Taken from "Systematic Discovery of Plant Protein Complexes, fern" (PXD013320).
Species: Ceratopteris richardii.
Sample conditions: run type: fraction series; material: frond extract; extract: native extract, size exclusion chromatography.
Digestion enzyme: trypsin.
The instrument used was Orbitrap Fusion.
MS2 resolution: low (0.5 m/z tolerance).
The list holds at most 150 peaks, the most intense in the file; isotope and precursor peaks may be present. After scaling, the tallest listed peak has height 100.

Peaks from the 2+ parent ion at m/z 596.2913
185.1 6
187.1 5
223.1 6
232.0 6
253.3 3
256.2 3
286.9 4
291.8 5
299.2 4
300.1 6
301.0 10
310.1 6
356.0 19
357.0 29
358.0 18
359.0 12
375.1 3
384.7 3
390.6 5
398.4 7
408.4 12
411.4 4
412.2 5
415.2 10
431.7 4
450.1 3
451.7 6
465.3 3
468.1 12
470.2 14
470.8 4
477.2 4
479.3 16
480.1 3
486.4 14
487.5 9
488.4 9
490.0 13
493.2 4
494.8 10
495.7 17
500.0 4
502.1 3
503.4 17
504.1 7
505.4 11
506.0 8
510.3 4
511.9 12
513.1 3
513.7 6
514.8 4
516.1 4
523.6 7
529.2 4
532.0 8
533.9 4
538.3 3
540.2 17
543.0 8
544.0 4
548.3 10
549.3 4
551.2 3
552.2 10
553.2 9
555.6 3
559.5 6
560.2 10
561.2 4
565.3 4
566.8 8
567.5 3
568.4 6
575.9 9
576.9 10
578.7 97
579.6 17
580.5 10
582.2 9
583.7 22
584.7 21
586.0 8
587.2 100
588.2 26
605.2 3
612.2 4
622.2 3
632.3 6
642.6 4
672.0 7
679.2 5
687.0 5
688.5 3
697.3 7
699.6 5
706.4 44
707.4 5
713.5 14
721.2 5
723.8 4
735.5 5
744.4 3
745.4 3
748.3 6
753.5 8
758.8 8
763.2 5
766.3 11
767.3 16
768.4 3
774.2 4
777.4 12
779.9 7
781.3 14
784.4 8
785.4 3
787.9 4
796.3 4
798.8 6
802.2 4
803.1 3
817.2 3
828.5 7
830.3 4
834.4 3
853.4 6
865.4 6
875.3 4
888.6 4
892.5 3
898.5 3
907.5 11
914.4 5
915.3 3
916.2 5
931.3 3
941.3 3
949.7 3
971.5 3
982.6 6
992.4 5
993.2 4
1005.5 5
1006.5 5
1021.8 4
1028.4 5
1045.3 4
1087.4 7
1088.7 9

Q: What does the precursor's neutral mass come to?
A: Using (m/z − 1.00728) × 2, the mass is 1190.568 Da.

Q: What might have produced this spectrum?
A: DANNANLANFK
Confidence in the match: 99%

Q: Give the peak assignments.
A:
- b2, 187.1
- b3, 301.0
- y3, 408.4
- b4, 415.2
- y4, 479.3
- y4 M+1, 480.1
- b5, 486.4
- y9++, 503.4
- b6-H2O, 582.2
- precursor-H2O++, 587.2
- y6, 706.4
- y6 M+1, 707.4
- b7, 713.5
- b8-H2O, 766.3
- b8-NH3, 767.3
- b8-NH3 M+1, 768.4
- y7, 777.4
- b8, 784.4
- b8 M+1, 785.4
- b9, 898.5

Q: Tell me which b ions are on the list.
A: b2, b3, b4, b5, b7, b8 and b9.